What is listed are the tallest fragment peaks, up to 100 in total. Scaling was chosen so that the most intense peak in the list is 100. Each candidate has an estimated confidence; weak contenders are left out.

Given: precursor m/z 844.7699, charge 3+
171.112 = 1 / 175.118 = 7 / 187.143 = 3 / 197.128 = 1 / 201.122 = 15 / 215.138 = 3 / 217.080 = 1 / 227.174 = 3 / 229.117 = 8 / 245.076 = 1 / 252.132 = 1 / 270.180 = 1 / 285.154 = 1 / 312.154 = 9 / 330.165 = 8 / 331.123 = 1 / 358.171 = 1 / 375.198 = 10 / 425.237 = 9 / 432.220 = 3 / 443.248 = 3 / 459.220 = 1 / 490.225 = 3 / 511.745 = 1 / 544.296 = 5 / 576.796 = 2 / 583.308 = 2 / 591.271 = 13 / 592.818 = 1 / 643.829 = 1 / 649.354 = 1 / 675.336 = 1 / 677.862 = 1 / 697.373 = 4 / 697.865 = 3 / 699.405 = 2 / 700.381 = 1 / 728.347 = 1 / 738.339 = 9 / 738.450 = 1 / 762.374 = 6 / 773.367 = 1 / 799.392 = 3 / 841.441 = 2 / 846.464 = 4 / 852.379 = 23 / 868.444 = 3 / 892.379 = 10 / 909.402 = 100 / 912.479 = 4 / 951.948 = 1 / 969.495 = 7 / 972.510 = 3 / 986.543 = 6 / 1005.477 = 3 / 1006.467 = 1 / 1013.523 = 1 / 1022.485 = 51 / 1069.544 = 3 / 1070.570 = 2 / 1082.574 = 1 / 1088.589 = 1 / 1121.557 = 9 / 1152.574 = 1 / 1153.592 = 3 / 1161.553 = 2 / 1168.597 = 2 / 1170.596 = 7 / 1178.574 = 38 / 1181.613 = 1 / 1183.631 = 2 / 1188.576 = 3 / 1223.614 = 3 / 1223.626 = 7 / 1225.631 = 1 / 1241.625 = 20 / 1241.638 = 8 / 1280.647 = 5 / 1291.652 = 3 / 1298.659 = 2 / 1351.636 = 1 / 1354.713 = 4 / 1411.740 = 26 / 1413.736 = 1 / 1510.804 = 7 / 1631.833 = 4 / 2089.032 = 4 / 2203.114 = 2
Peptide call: DITLTNDKPATAIGVIGNFTDAER
Confidence: 0.99
Mods: none | Monoisotopic mass: 2531.2867 Da | Backbone bonds with an ion: 19 of 23 | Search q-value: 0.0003 | Organism: Homo sapiens | Measured neutral mass: 2531.288 Da | Residues the ladder does not order: D1-I2, N6-D7, P9-A10, A22-E23
Annotated peaks:
- y8, 909.402
- y9, 1022.485
- y11, 1178.574
- b14, 1411.740
- y7, 852.379
- a2, 201.122
- y5, 591.271
- y3, 375.198
- y8-17, 892.379
- b3-18, 312.154
- y6, 738.339
- y10, 1121.557
- b4-18, 425.237
- b3, 330.165
- b2, 229.117
- b12, 1241.638
- b15, 1510.804
- b12-18, 1223.626
- y1, 175.118
- b11, 1170.596
- b5, 544.296
- b14-18(2+), 697.373
- b13, 1354.713
- y16, 1631.833
- y12, 1291.652
- y4, 490.225
- int(IT), 215.138
- int(IT-28), 187.143
- b14-17(2+), 697.865
- int(IGNF), 432.220
- b10, 1069.544
- b4, 443.248
- y11-17, 1161.553
- b11-18(2+), 576.796
- y21, 2203.114
- int(TNDK), 459.220
- b7, 773.367
- int(IGV), 270.180
- int(IGN), 285.154
- b13(2+), 677.862
- b20-17(2+), 1013.523
- int(TD), 217.080
- int(IT-18), 197.128
- y9(2+), 511.745
- y3-17, 358.171
- int(IG), 171.112
- int(TND), 331.123

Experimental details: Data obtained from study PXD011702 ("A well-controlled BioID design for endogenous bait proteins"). organism=Homo sapiens. The sample: strain: HCT116; material: cells; treatment: doxorubicin and biotin; dose: doxorubicin 1 µM; biotin 50 µM; time: 24 h; medium: McCoy's 5A with dialyzed FBS; extract: streptavidin enrichment of biotinylated proteins. Protease for the digest: trypsin. The spectra were recorded on Q Exactive. These are deconvoluted peaks, so an ion of higher charge, the precursor included, can appear at its 1+ m/z.